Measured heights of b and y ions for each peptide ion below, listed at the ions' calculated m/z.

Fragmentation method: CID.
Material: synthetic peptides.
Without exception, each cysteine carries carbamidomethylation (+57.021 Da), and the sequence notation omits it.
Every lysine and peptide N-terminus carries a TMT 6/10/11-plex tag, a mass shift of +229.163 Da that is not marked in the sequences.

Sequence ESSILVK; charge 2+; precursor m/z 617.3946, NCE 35
359.213 48 b1
376.276 100 y1
446.245 23 b2
475.344 61 y2
533.277 52 b3
588.428 78 y3
646.361 59 b4
701.512 28 y4
759.445 77 b5
788.544 27 y5
858.513 69 b6
875.576 58 y6

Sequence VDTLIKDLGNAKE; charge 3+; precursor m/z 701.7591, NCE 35
329.239 5 b1
444.266 25 b2
505.318 4 y2
545.313 4 b3
564.873 10 b6^2+
576.355 6 y3
622.387 100 b7^2+
658.397 14 b4
666.898 12 y8^2+
678.929 18 b8^2+
690.398 6 y4
723.440 9 y9^2+
747.420 18 y5
764.461 13 b10^2+
771.481 5 b5
779.982 4 y10^2+
799.980 5 b11^2+
830.506 53 y11^2+
860.504 40 y6
888.019 26 y12^2+
975.531 64 y7
1128.739 1 b6
1243.766 3 b7

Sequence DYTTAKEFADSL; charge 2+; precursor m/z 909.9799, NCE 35
345.197 4 b1
508.260 2 b2
569.829 5 b6^2+
609.308 2 b3
634.350 12 b7^2+
707.885 12 b8^2+
710.356 3 b4
743.403 12 b9^2+
781.393 6 b5
800.917 100 b10^2+
844.433 28 b11^2+
1038.567 3 y7
1109.604 2 y8
1138.651 1 b6
1210.652 2 y9
1311.699 2 y10
1474.763 2 y11

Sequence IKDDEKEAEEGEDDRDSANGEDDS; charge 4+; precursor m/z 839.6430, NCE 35
408.273 27 b3^2+
465.787 27 b4^2+
515.975 13 b7^3+
530.308 7 b5^2+
539.654 7 b8^3+
582.668 23 b9^3+
625.682 30 b10^3+
644.689 7 b11^3+
687.703 13 b12^3+
726.046 100 b13^3+
764.388 60 b14^3+
773.458 10 b7^2+
794.280 7 y8
808.977 80 b8^2+
815.539 13 b3
816.422 13 b15^3+
854.764 50 b16^3+
873.498 10 b9^2+
883.775 10 b17^3+
907.454 30 b18^3+
930.566 10 b4
938.019 7 b10^2+
945.468 63 b19^3+
964.475 20 b20^3+
966.530 3 b11^2+
1007.489 80 b21^3+
1031.051 10 b12^2+
1045.832 77 b22^3+
1065.408 13 y10
1084.174 30 b23^3+
1088.565 20 b13^2+
1146.078 10 b14^2+
1180.435 17 y11
1213.499 10 y20^2+
1271.013 10 y21^2+
1481.526 3 y14

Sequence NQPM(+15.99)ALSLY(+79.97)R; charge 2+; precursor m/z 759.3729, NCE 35
344.213 36 b1
401.697 2 y6^2+
418.149 7 y2
472.272 100 b2
523.741 2 y8^2+
531.233 10 y3
569.324 4 b3
587.770 8 y9^2+
618.265 30 y4
716.360 17 b4
731.349 26 y5
787.397 13 b5
802.386 19 y6
900.481 32 b6
949.421 6 y7
987.513 10 b7
1046.474 81 y8
1100.597 12 b8
1174.533 2 y9
1343.627 22 b9

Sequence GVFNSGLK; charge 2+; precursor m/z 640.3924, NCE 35
287.192 34 b1
376.276 60 y1
386.260 51 b2
489.360 15 y2
533.328 38 b3
546.381 41 y3
633.413 45 y4
647.371 26 b4
734.403 20 b5
747.456 54 y5
791.425 23 b6
894.525 100 y6
904.509 43 b7
993.593 17 y7

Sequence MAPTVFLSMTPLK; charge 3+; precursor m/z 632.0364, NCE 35
293.710 6 y3^2+
344.234 4 y4^2+
376.276 8 y1
432.248 1 b2
489.360 8 y2
586.413 100 y3
687.460 26 y4
729.417 15 b5
818.501 3 y5
876.485 11 b6
905.533 2 y6
989.569 8 b7
1076.601 4 b8
1308.689 1 b10

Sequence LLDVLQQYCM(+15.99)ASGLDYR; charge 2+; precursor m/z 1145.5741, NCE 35
338.182 36 y2
343.254 7 b1
456.338 14 b2
571.365 100 b3
623.315 7 y5
670.434 36 b4
710.347 14 y6
781.384 7 y7
783.518 43 b5
911.576 36 b6
928.419 7 y8
1039.635 36 b7
1088.450 7 y9
1202.698 29 b8
1251.513 14 y10
1362.729 14 b9
1379.572 14 y11
1507.630 14 y12
1580.801 7 b11
1620.714 14 y13
1719.783 21 y14
1834.810 7 y15
1952.966 43 b15

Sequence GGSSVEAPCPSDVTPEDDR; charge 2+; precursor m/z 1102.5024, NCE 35
344.213 1 b2
405.173 5 y3
431.245 6 b3
517.225 1 y9^2+
518.277 17 b4
617.346 26 b5
631.268 25 y5
729.812 1 y13^2+
732.316 15 y6
746.388 100 b6
817.425 79 b7
831.384 87 y7
914.478 4 b8
946.411 8 y8
1033.443 2 y9
1074.509 26 b9
1130.496 25 y10
1258.594 5 b11
1290.527 6 y11
1373.620 69 b12
1387.579 74 y12
1458.617 46 y13
1472.689 16 b13
1573.737 18 b14
1587.659 10 y14
1686.728 3 y15
1773.760 3 y16
1799.832 5 b16
1860.792 2 y17
1914.859 24 b17
1917.813 3 y18

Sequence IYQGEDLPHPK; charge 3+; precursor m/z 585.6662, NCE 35
237.168 2 y2^2+
305.697 32 y3^2+
343.254 3 b1
354.224 18 y4^2+
376.276 8 y1
468.279 10 y6^2+
473.328 100 y2
506.318 4 b2
561.311 1 y8^2+
610.387 7 y3
634.376 6 b3
641.835 19 b9^2+
691.398 2 b4
706.872 4 y10^2+
707.440 16 y4
820.524 8 y5
935.551 48 y6
1048.551 28 b7

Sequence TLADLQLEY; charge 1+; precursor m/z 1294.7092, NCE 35
444.302 5 b2
515.339 7 b3
630.366 57 b4
743.450 25 b5
871.509 66 b6
984.593 54 b7
1113.635 100 b8

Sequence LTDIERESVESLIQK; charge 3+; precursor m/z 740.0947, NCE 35
343.254 18 b1
376.276 39 y1
409.271 3 y5^2+
444.302 7 b2
473.792 10 y6^2+
479.282 11 b6^2+
504.334 52 y2
523.326 13 y7^2+
543.803 10 b7^2+
559.329 87 b3
587.319 13 b8^2+
617.418 48 y3
631.364 3 y9^2+
636.854 16 b9^2+
672.413 16 b4
701.375 49 b10^2+
709.414 41 y10^2+
730.502 20 y4
744.891 15 b11^2+
773.936 7 y11^2+
801.456 72 b5
817.534 54 y5
830.478 100 y12^2+
857.975 51 b13^2+
887.991 16 y13^2+
922.004 16 b14^2+
938.515 66 y14^2+
946.577 15 y6
957.557 3 b6
1045.646 8 y7
1132.677 8 y8
1261.720 7 y9
1272.700 2 b9
1401.742 3 b10
1601.858 3 b12
1714.943 3 b13

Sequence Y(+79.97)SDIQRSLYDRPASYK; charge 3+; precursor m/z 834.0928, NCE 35
376.276 4 y1
473.200 2 b1
475.785 58 y6^2+
533.298 3 y7^2+
536.755 1 b6^2+
539.339 2 y2
560.232 1 b2
614.830 4 y8^2+
626.371 4 y3
671.372 4 y9^2+
675.259 49 b3
697.408 6 y4
714.888 11 y10^2+
718.345 3 b9^2+
775.858 14 b10^2+
788.343 10 b4
792.938 20 y11^2+
794.461 33 y5
853.909 8 b11^2+
856.968 4 y12^2+
913.510 100 y13^2+
916.401 3 b5
937.954 2 b13^2+
950.562 14 y6
971.023 3 y14^2+
1014.539 8 y15^2+
1063.001 1 b15^2+
1072.503 3 b6
1428.768 1 y10
1550.709 18 b10

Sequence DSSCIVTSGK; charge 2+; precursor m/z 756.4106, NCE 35
345.197 34 b1
376.276 20 y1
432.229 16 b2
433.297 32 y2
519.261 17 b3
520.329 47 y3
621.377 100 y4
679.292 51 b4
720.445 86 y5
792.376 74 b5
833.529 31 y6
891.444 82 b6
992.492 34 b7
993.560 29 y7
1079.524 15 b8
1080.592 23 y8
1136.546 11 b9
1167.624 55 y9